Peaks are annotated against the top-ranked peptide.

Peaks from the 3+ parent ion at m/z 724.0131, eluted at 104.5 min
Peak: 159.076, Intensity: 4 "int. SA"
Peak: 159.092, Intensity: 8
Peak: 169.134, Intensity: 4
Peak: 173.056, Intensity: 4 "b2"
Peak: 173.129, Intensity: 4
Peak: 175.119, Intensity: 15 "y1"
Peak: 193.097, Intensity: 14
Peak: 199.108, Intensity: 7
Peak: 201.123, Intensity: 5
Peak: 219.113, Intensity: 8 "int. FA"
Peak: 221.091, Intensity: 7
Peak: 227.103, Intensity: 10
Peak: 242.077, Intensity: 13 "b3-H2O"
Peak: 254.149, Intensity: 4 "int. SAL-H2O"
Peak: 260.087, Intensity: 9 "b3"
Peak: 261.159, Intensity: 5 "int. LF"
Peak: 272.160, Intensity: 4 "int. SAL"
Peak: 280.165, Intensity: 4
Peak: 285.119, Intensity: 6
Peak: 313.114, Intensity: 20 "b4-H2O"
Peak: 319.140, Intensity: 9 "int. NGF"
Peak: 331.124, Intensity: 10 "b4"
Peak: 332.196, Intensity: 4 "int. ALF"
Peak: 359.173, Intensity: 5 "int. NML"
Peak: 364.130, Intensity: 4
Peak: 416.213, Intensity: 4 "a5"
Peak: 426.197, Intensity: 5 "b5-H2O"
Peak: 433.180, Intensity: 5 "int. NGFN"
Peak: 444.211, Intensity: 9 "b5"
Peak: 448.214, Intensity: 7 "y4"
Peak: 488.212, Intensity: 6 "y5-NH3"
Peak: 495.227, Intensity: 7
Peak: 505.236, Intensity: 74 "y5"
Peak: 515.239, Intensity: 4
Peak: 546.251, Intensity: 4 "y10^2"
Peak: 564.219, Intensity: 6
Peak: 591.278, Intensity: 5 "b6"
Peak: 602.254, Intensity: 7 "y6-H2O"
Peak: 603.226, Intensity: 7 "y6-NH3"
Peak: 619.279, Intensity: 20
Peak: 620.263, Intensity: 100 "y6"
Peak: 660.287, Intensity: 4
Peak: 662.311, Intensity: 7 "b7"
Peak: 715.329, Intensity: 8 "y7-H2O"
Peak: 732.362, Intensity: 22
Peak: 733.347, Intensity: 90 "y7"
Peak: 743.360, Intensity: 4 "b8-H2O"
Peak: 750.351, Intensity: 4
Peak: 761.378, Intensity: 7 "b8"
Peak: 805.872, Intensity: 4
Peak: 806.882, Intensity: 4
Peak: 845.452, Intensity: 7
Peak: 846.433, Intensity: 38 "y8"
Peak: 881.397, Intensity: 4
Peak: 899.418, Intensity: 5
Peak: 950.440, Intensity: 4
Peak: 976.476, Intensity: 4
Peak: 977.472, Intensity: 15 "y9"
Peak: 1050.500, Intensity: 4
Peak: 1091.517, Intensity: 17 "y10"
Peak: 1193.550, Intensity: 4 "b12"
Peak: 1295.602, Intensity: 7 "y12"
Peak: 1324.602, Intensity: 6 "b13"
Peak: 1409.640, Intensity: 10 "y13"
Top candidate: GDSALFAVNGFNMLIN(deam)GGSER, 0.98
PTMs: deamidation on N16
Molecular formula: C93H144N26O32S
Theoretical neutral mass: 2169.0161 Da
Mass error: +0.6 ppm
Intensity explained: 76%
Backbone bonds with an ion: 16 of 20
Protein match: Microtubule-associated protein 1B (Map1b, P15205)
Residues: 270-290
Species: Rattus norvegicus
Stretches of unproven order: G1-D2, G10-F11, G18-E20

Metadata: In terms of species, the sample is from Rattus norvegicus. Conditions of this sample: material: beta cell line (insulinoma cells); extract: anti-FLAG co-immunoprecipitate, on-bead tryptic digest. Proteins were subjected to digestion with trypsin. Run on Q Exactive, fragmented with HCD.